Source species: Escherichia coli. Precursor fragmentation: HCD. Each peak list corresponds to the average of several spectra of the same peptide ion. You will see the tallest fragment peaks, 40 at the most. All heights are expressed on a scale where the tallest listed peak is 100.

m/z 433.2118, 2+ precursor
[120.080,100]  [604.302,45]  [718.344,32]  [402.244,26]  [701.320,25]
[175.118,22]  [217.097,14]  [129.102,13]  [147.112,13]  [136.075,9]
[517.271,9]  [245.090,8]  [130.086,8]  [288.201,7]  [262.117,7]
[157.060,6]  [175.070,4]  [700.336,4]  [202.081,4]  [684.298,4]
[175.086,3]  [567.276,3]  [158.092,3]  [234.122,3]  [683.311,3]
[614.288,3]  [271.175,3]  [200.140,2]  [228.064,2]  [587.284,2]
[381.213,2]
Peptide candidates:
- FNSDNLR, confident, 99%
Mods: none | Elemental formula: C36H56N12O13 | Share of listed intensity explained: 77%
Ions assigned:
175.118  y1
288.201  y2
402.244  y3
517.271  y4
604.302  y5
718.344  y6
262.117  b2
158.092  y1-NH3
271.175  y2-NH3
700.336  y6-H2O
701.320  y6-NH3
245.090  b2-NH3
234.122  a2
202.081  int. NS
120.080  Imm-F